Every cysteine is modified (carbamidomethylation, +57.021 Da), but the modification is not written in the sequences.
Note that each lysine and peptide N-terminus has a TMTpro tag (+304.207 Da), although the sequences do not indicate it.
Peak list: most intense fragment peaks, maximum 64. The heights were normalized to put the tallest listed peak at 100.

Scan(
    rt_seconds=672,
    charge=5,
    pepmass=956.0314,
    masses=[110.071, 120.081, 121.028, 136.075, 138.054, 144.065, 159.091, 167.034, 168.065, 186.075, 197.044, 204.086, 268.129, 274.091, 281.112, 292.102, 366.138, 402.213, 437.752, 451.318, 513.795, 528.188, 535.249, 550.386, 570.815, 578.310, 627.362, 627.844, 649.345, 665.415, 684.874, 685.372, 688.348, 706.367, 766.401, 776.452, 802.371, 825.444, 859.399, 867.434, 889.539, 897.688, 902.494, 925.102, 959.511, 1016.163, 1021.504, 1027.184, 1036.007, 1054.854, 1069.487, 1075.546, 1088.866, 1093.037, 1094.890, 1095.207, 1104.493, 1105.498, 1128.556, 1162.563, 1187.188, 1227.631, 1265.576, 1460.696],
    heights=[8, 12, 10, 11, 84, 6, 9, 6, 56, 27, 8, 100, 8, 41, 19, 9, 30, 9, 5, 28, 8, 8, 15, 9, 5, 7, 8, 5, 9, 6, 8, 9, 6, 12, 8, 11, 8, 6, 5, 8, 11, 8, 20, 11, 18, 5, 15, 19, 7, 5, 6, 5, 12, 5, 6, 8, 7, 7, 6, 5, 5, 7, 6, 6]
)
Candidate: no confident match

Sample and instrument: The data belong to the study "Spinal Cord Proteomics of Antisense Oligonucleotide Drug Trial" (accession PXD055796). The sample is from Homo sapiens. Experimental condition: run type: fraction series; material: spinal cord tissue; extract: high-pH reversed-phase peptide fraction; fraction: 57. Proteins were proteolysed with trypsin. MS/MS on Orbitrap Astral, fragmentation by HCD.